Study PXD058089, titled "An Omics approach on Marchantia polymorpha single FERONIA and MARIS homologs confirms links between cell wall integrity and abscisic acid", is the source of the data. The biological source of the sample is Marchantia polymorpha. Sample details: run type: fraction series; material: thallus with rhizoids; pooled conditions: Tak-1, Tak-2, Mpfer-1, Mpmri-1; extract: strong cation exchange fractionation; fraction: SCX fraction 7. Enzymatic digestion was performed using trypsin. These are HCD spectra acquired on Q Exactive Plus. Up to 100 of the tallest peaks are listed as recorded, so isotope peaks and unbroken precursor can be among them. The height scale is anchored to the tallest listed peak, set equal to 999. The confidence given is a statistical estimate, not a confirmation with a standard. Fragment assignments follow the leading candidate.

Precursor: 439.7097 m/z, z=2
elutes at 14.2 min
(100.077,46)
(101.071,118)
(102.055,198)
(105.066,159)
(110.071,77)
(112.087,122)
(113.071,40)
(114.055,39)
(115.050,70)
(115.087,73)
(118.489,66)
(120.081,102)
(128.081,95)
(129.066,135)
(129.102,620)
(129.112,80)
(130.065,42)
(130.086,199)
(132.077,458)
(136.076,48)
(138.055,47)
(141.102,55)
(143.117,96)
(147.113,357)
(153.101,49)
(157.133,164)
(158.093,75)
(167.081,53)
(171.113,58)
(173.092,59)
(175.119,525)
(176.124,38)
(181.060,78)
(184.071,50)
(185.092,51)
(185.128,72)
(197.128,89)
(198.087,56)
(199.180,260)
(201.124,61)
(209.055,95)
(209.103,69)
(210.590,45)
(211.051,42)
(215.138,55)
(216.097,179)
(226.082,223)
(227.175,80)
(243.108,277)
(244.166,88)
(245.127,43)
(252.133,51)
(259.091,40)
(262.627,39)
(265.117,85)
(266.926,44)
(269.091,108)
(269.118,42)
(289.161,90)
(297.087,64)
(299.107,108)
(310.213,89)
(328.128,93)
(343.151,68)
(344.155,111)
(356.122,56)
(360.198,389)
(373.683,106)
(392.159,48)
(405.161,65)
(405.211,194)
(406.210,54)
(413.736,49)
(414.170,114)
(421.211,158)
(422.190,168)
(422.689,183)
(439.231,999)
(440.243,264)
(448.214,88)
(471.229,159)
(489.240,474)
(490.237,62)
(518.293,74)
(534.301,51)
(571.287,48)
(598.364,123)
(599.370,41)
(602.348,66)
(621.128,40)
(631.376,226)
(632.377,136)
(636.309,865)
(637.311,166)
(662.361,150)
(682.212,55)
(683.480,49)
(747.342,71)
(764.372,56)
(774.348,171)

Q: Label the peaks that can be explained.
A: immonium Q = 101.071, immonium E = 102.055, immonium R-NH3 = 112.087, immonium F = 120.081, immonium R = 129.112, y1-NH3 = 158.093, y1 = 175.119, y1 isotope = 176.124, b2-NH3 = 226.082, b2 = 243.108, y4++ = 245.127, y2 = 289.161, y3 = 360.198, y6-H2O++ = 373.683, y4-H2O = 471.229, y4 = 489.240, y5 = 636.309, y5 isotope = 637.311, y6-NH3 = 747.342, y6 = 764.372

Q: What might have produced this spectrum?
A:
1) NQFEANR (99%)

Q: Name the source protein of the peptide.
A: Uncharacterized protein (AXG93_2779s1150, A0A176W3F0), residues 100 to 106 (other genes whose proteins hold it: 1).

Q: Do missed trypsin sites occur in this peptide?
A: No, none.

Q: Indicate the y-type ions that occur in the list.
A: y1, y2, y3, y4, y5 and y6.

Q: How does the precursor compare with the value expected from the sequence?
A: The calculated m/z is 439.7094, so the error is +0.7 ppm.